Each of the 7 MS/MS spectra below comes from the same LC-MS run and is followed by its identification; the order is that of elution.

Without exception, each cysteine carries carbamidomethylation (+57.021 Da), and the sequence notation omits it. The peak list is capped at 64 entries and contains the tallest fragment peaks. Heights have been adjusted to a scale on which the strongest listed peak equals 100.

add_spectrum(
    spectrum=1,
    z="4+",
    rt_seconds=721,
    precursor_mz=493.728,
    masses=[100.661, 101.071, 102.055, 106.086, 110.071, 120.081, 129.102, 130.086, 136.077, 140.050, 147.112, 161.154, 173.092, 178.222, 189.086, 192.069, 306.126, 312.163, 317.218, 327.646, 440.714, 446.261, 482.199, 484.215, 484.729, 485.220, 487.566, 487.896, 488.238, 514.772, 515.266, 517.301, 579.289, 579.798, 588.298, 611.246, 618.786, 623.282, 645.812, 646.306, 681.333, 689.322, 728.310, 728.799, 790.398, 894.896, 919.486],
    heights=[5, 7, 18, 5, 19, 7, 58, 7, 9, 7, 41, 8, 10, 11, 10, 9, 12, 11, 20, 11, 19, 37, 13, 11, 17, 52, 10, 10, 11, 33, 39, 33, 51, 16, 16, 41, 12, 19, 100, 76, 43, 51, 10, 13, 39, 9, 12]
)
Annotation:
147.112 y1 +K
317.218 y3 +GL
446.261 y4 +E
517.301 y5 +A
790.398 y8 +GSE
588.298 y11++ +EQK
645.812 y12++ +D
681.333 y13++ +A
611.246 b5
306.126 b5++
728.310 b13++
129.102 y1-H2O
130.086 y1-NH3
514.772 y10-H2O++
515.266 y10-NH3++
579.289 y11-H2O++
579.798 y11-NH3++
189.086 b3-H2O++
101.071 a1
102.055 imm E
110.071 imm H
646.306 y12++ iso1
728.799 b13++ iso1
Candidate sequences: {"QHEESADEQKGSEAEGLK": "probable"}
Peptide ends: one end was not made by the enzyme
Residues whose order the peaks leave open: Q1-S5, E8-K10, G11-E13, G16-L17

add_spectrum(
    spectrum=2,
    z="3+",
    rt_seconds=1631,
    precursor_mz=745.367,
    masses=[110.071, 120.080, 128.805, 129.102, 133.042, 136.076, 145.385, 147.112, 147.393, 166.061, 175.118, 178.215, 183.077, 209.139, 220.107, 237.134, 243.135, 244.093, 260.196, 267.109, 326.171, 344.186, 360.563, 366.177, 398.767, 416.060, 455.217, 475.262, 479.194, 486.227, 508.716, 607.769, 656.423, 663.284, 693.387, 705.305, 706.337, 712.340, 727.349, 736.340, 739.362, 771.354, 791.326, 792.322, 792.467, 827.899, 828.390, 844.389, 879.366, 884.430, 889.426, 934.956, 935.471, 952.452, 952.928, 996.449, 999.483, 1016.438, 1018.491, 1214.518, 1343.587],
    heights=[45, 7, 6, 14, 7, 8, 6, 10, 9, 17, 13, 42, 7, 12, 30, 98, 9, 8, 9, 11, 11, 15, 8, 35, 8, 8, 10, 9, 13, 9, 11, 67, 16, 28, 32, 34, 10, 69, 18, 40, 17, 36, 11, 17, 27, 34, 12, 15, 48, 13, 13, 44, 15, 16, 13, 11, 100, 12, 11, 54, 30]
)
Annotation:
175.118 y1 +R
479.194 y4 +GSC
705.305 y6 +PE
792.322 y7 +S
879.366 y8 +S
1016.438 y9 +H
508.716 y9++
1214.518 y11 +PT
607.769 y11++
1343.587 y12 +E
771.354 y14++ +VV
827.899 y15++ +L
884.430 y16++ +L
934.956 y17++ +T
999.483 y18++ +E
712.340 y19+++ +H
237.134 b2 +VH
366.177 b3 +E
693.387 b6 +TLL
792.467 b7 +V
663.284 y12-H2O++
209.139 a2
739.362 precursor-H2O+++
267.109 int HE
326.171 int VEP
344.186 int ETL
110.071 imm H
133.042 imm C(cam)
828.390 y15++ iso1
935.471 y17++ iso1
Candidate sequences: {"VHETLLVVEPTHSSPEGSCR": "secure"}
Peptide ends: one end was not made by the enzyme
Residues whose order the peaks leave open: P10-T11, P15-E16, G17-C19

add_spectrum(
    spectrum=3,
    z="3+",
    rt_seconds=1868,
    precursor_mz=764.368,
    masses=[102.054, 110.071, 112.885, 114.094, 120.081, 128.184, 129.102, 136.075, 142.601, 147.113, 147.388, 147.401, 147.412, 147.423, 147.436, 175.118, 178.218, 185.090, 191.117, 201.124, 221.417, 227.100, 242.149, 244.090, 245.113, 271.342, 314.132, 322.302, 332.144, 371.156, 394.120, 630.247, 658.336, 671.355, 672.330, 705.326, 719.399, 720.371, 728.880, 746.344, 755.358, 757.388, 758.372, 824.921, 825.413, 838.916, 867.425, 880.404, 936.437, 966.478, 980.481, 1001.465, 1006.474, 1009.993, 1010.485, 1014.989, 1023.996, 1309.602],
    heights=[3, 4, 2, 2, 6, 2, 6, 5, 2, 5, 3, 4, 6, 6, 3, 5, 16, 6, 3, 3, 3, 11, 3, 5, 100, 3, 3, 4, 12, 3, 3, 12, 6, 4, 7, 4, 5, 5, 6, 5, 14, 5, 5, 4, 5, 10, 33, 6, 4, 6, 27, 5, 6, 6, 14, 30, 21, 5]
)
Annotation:
245.113 y2 +PE
332.144 y3 +S
394.120 b3 +DYD
630.247 b5 +VH
880.404 b7 +HL
672.330 b11++
728.880 b12++ +L
757.388 b13++ +G
838.916 b14++ +Y
867.425 b15++ +G
980.481 b17++ +PE
1023.996 b18++ +S
227.100 y2-H2O
314.132 y3-H2O
720.371 b12-NH3++
1014.989 b18-H2O++
758.372 precursor-H2O+++
185.090 int SP
371.156 int GPES
102.054 imm E
110.071 imm H
136.075 imm Y
Candidate sequences: {"DYDVHHLHRGLLGYGPESPE": "secure"}
Peptide ends: one end was not made by the enzyme
Residues whose order the peaks leave open: D1-D3, V4-H5, H6-L7, H8-L11, P16-E17, P19-E20

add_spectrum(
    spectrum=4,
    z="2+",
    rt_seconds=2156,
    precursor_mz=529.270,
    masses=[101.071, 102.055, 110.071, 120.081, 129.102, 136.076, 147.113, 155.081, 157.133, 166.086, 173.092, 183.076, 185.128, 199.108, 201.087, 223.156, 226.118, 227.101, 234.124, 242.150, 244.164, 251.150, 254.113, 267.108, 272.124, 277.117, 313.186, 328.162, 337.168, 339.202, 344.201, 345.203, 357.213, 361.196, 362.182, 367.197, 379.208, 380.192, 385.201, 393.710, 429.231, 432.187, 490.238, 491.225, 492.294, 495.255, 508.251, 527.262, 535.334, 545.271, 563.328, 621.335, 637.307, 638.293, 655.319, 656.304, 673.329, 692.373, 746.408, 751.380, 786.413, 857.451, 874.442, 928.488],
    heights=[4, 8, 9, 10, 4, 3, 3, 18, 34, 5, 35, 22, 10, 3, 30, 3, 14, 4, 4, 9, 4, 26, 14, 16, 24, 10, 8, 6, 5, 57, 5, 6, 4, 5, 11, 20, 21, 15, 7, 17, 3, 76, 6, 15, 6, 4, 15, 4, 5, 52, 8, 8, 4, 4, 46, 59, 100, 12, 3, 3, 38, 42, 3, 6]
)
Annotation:
166.086 y1 +F
432.187 y3 +HE
545.271 y4 +L
673.329 y5 +Q
337.168 y5++
786.413 y6 +I
393.710 y6++
857.451 y7 +A
429.231 y7++
928.488 y8 +A
201.087 b2 +EA
272.124 b3 +A
277.117 y2-H2O
527.262 y4-H2O
655.319 y5-H2O
656.304 y5-NH3
328.162 y5-H2O++
183.076 b2-H2O
254.113 b3-H2O
367.197 b4-H2O
495.255 b5-H2O
874.442 b8-H2O
102.055 a1
173.092 a2
157.133 int AI-CO
185.128 int AI
223.156 int LH-CO
242.150 int IQ
251.150 int LH
267.108 int HE
313.186 int AIQ
362.182 int LHE-H2O
379.208 int QLH
380.192 int LHE
492.294 int IQLH
508.251 int QLHE
101.071 imm Q
110.071 imm H
120.081 imm F
Candidate sequences: {"EAAIQLHEF": "secure"}
Peptide ends: one end was not made by the enzyme
Residues whose order the peaks leave open: H7-E8

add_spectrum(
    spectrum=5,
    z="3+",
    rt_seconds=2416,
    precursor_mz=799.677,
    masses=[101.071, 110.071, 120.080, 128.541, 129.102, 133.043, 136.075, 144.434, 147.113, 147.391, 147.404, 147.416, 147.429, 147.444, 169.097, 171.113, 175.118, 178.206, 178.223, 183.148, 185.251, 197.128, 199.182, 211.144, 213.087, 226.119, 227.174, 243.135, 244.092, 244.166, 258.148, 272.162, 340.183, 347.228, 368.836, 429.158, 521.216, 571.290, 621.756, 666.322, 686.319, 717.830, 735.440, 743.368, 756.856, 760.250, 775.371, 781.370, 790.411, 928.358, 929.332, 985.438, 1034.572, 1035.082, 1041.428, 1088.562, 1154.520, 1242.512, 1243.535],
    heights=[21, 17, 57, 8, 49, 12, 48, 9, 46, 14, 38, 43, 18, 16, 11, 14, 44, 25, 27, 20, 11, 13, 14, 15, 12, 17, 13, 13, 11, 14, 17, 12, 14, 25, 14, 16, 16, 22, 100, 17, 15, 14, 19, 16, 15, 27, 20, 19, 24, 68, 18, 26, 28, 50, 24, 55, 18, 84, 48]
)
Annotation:
175.118 y1 +R
985.438 y8
1242.512 y10 +PC
621.756 y10++
244.092 b4++
760.250 b7 +SGE
429.158 b8++ +P
928.358 b9 +A
1041.428 b10 +L
521.216 b10++
1154.520 b11 +L
110.071 imm H
120.080 imm F
133.043 imm C(cam)
1243.535 y10 iso1
Candidate sequences: {"M(ox)DSHSGEPALLPCGTCDMVFR with an M+1 precursor": "probable"}
Residues whose order the peaks leave open: M1-H4, S5-E7, P12-C13, G14-F20

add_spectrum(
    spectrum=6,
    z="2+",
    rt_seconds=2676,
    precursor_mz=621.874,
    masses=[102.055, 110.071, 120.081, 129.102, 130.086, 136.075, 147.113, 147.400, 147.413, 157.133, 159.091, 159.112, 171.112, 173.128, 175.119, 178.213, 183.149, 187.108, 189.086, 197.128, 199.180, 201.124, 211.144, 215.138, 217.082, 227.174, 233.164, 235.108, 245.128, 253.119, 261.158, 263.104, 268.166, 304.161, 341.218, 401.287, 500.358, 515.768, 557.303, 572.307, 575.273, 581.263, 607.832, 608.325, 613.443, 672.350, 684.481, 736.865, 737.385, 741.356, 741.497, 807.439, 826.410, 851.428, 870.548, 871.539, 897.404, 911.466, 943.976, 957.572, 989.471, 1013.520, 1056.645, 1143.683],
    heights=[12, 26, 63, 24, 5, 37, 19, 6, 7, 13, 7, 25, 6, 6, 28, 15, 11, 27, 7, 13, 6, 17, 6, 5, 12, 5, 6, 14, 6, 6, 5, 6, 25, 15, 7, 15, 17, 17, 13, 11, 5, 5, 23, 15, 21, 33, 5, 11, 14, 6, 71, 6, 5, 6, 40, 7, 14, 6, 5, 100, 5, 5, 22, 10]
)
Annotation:
175.119 y1 +R
401.287 y3 +LL
500.358 y4 +V
613.443 y5 +L
684.481 y6 +A
741.497 y7 +G
870.548 y8 +E
957.572 y9 +S
1056.645 y10 +V
1143.683 y11 +S
187.108 b2 +VS
268.166 b3-H2O
159.112 a2
189.086 int SE-CO
199.180 int LL-CO
217.082 int SE
227.174 int LL
341.218 int GALV
102.055 imm E
871.539 y8 iso1
Candidate sequences: {"VSVSEGALVLLR": "secure"}
Peptide ends: one end was not made by the enzyme
Residues whose order the peaks leave open: none

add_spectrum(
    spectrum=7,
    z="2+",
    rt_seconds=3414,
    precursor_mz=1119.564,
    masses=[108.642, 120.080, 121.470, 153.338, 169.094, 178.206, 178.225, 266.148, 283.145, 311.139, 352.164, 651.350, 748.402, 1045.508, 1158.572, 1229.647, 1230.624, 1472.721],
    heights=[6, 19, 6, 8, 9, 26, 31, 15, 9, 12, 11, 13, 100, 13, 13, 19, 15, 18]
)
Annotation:
651.350 y6
748.402 y7 +P
311.139 b2 +YF
1045.508 b9
1472.721 b14-H2O
283.145 a2
169.094 int PA
266.148 int PPA
352.164 int FGF
120.080 imm F
Candidate sequences: {"YFAQVGLEHLASSSPPAFGFL": "probable"}
Peptide ends: one end was not made by the enzyme
Residues whose order the peaks leave open: Y1-F2, A3-H9, L10-S14, P16-L21

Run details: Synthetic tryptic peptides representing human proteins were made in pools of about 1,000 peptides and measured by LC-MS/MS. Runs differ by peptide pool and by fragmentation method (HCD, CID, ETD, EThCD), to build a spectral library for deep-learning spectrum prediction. Sample conditions: run type: standard; material: synthetic tryptic peptide pool. Acquisition: HCD on Orbitrap Fusion ETD. Origin: chemical peptide synthesis.